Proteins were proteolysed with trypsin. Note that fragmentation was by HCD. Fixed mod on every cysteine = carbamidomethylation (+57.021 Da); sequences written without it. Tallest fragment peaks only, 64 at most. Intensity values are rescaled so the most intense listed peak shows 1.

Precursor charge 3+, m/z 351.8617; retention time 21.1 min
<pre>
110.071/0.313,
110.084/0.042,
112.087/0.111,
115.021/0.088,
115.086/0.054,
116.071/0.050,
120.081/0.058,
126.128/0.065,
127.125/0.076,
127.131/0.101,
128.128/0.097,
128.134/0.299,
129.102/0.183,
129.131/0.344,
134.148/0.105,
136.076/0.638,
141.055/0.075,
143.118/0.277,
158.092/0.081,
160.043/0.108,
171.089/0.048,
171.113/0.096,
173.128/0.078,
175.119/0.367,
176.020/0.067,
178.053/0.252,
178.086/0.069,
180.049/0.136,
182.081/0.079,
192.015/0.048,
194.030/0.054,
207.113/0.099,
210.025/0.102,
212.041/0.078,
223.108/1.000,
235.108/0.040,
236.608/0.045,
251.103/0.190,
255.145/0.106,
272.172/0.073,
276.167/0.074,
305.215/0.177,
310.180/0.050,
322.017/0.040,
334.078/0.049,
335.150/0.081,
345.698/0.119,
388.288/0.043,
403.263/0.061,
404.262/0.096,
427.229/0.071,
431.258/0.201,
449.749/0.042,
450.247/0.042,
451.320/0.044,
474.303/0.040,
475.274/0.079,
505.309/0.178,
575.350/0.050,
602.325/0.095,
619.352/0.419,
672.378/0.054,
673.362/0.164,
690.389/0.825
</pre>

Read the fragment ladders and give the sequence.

Precursor (3+) at m/z 351.8617: neutral mass 1052.563 Da.

y ladder, starting at 19.018 for water plus a proton, read from the C-terminus:
y1 175.119: +156.101 = R
y2 276.167: +101.048 = T
y3 404.262: +128.095 = K
y4 505.309: +101.047 = T
y5 619.352: +114.043 = N
y6 690.389: +71.037 = A
The gap from the last y ion to the whole peptide (MH+) is 363.18, which corresponds to a stretch that the mass alone does not identify

Partial sequence: (363.18 Da)ANTKTR.

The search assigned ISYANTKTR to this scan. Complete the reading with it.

The gap of 363.18 is ISY, calculated 363.179.
Peptide mass: 1052.561 Da (calculated).

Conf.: 99%
Annotation: 112.087 [immonium R-NH3] | 136.076 [immonium Y] | 158.092 [y_1-NH3] | 173.128 [a_2] | 175.119 [y_1] | 276.167 [y_2] | 310.180 [y_5^2] | 345.698 [y_6^2] | 404.262 [y_3] | 427.229 [y_7^2] | 505.309 [y_4] | 602.325 [y_5-NH3] | 619.352 [y_5] | 672.378 [y_6-H2O] | 673.362 [y_6-NH3] | 690.389 [y_6]